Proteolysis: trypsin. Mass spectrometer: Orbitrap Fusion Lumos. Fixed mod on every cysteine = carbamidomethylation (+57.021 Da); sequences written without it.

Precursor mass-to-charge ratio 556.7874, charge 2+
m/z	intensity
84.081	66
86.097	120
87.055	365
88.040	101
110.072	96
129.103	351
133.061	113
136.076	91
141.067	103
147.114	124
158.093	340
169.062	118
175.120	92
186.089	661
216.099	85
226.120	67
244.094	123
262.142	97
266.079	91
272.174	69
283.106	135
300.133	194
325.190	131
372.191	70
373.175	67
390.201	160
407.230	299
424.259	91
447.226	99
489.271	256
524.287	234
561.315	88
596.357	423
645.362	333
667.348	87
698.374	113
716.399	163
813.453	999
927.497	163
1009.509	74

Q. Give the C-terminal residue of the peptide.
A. K = lysine.

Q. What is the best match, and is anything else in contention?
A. NANPAGVVQDK
Assignment confidence: 99%

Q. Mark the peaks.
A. 84.081 = imm. K-NH3, 87.055 = a1, 88.040 = imm. D, 129.103 = y1-H2O, 147.114 = y1, 158.093 = a2, 169.062 = b2-NH3, 186.089 = b2, 216.099 = internal QD-CO, 226.120 = internal PAG, 244.094 = internal QD, 262.142 = y2, 283.106 = b3-NH3, 300.133 = b3, 325.190 = internal PAGV, 372.191 = y3-H2O, 373.175 = y3-NH3, 390.201 = y3, 407.230 = y8++, 424.259 = internal PAGVV, 489.271 = y4, 645.362 = y6, 716.399 = y7, 813.453 = y8, 927.497 = y9

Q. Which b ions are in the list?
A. b2 and b3.